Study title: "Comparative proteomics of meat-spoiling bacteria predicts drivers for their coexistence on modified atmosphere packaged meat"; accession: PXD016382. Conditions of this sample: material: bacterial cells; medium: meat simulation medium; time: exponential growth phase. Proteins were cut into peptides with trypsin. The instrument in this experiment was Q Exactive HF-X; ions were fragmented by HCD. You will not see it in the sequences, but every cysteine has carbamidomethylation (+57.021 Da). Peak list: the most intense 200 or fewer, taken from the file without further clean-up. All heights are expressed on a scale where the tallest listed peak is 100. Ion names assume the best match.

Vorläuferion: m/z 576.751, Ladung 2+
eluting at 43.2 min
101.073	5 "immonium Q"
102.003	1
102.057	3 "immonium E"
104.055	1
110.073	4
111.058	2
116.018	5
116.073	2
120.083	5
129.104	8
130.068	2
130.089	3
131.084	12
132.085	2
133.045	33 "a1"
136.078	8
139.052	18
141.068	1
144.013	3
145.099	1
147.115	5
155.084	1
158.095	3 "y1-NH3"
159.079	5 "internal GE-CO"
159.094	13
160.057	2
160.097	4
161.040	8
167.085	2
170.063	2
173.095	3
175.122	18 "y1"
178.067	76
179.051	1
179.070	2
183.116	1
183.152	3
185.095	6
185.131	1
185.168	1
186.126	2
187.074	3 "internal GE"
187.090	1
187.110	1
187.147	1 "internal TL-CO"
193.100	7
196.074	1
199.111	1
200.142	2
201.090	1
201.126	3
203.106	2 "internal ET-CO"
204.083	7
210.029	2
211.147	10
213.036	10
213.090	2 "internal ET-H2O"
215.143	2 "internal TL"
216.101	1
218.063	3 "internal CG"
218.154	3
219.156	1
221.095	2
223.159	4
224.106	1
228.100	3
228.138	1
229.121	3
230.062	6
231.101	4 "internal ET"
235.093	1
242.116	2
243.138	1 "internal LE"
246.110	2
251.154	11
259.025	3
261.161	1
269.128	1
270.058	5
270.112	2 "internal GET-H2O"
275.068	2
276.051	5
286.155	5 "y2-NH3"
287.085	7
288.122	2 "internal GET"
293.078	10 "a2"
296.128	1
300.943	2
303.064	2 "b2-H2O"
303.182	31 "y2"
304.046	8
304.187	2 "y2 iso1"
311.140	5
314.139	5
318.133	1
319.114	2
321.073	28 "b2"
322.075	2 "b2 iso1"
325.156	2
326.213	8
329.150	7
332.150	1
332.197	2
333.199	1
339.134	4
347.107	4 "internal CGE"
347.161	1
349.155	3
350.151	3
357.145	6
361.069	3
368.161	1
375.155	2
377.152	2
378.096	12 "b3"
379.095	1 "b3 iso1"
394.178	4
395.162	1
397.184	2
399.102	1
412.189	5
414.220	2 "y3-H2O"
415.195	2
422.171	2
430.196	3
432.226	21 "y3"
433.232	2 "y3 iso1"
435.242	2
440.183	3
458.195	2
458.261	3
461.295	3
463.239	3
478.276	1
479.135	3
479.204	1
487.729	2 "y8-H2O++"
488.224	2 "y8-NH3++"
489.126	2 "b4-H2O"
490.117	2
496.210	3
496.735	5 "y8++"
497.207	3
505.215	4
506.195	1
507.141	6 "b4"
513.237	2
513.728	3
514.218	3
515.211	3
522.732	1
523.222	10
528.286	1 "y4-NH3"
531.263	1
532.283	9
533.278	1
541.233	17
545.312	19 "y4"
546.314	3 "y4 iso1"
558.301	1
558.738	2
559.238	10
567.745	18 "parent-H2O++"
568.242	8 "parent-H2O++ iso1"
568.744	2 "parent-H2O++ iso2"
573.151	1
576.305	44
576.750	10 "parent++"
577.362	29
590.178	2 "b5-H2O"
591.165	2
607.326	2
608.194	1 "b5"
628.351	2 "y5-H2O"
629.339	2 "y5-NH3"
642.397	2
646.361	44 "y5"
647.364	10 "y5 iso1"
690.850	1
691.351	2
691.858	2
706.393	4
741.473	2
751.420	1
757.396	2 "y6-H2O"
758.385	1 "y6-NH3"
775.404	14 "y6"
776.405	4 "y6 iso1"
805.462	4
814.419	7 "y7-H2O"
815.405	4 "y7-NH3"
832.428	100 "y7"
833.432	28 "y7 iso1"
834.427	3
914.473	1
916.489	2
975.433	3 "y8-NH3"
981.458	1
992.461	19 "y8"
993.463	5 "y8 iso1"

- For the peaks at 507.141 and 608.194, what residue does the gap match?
  The gap amounts to 101.053; the matching residue is threonine (T) at residue mass 101.048.

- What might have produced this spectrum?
  1. CCGETLEQR, probability 0.99

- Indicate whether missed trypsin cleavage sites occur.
  None were missed.

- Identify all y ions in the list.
  y1, y2, y3, y4, y5, y6, y7 and y8.

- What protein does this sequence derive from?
  Triosephosphate isomerase (tpiA, A0A2R7ZY68, Carnobacterium divergens), residues 126 to 134; the same sequence is also encoded elsewhere (other genes: 2).